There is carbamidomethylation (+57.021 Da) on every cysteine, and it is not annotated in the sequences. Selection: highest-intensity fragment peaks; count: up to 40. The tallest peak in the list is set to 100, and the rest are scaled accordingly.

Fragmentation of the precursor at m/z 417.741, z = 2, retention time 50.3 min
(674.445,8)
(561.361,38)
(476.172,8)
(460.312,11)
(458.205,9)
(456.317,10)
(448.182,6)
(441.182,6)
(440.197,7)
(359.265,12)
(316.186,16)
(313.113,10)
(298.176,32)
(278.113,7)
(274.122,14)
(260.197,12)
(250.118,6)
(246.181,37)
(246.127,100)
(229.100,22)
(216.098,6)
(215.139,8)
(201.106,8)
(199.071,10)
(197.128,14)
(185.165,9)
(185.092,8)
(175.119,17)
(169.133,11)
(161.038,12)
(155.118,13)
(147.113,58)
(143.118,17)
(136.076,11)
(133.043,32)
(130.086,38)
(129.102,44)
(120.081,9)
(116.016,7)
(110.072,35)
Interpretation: CLTTIVK [secure]
Modified residues: only the fixed ones; Chemical formula: C36H67N9O11S; Theoretical neutral mass: 833.4681 Da; Intensity explained: 64%; Protein: Annexin A1 (Anxa1, P10107); Order taken from the database: none
Ion assignments: 129.10 is y(1)-H2O; 130.09 is y(1)-NH3; 133.04 is a(1); 147.11 is y(1); 197.13 is LT-H2O internal; 215.14 is LT internal; 246.13 is a(2); 246.18 is y(2); 274.12 is b(2); 298.18 is LTT-H2O internal; 316.19 is LTT internal; 359.27 is y(3); 458.21 is b(4)-H2O; 460.31 is y(4); 561.36 is y(5); 674.45 is y(6)

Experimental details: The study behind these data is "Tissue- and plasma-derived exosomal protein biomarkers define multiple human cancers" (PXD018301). The study covers Homo sapiens and Mus musculus. Recorded for this sample: strain: Pan02 (pancreatic cancer cell line); material: exosomes from cell culture supernatant; extract: sequential ultracentrifugation, tryptic digest. Proteolysis was carried out with trypsin. Precursors were fragmented using HCD.